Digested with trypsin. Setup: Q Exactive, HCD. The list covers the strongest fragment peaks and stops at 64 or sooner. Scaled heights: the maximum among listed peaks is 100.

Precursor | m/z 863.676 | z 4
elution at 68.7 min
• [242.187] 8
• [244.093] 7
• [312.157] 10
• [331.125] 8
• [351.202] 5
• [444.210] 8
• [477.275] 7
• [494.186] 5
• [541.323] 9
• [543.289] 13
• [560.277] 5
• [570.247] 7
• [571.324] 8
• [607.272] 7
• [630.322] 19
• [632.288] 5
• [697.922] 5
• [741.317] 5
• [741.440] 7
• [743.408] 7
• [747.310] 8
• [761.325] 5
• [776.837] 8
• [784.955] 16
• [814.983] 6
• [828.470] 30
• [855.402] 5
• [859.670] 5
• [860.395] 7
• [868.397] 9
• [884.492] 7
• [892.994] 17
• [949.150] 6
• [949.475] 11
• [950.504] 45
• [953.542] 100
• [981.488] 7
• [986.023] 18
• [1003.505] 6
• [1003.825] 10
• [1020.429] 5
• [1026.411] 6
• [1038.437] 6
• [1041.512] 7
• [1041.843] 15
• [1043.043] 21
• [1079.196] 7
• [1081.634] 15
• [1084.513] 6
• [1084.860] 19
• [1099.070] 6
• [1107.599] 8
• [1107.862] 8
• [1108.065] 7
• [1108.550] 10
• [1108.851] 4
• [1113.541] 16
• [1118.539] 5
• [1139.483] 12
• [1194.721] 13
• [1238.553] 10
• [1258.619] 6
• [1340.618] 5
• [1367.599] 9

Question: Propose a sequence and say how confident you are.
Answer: ISENYSDKSDVENADESSSSILKPLISPAAER (confident)

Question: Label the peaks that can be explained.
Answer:
  543.29 y5+
  630.32 y6+ +S
  743.41 y7+ +I
  953.54 y9+ +PL
  477.28 y9++
  1081.63 y10+ +K
  541.32 y10++
  1194.72 y11+ +L
  697.92 y13++ +SI
  741.44 y14++ +S
  784.96 y15++ +S
  828.47 y16++ +S
  892.99 y17++ +E
  950.50 y18++ +D
  986.02 y19++ +A
  1043.04 y20++ +N
  949.15 y27+++
  1003.51 y28+++ +Y
  1041.51 y29+++ +N
  1113.54 y31+++ +SE
  444.21 b4+
  607.27 b5+ +Y
  1139.48 b10+
  570.25 b10++
  1238.55 b11+ +V
  1367.60 b12+ +E
  741.32 b13++ +N
  776.84 b14++ +A
  312.16 b3-H2O+
  1020.43 b19-H2O++
  242.19 LK internal
  244.09 EN internal
  331.13 SEN internal
  494.19 SENY internal
  1041.84 y29+++ M+1

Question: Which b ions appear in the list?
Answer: b4, b5, b10, b11, b12, b13 and b14.

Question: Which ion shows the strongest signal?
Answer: The signal at m/z 953.542 is annotated y9+: the last 9 residues (PLISPAAER), charge 1+.

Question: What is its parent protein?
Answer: Electrogenic sodium bicarbonate cotransporter 1 (Slc4a4, O88343), residues 60 to 91.

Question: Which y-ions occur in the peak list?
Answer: y5, y6, y7, y9, y10, y11, y13, y14, y15, y16, y17, y18, y19, y20, y27, y28, y29 and y31.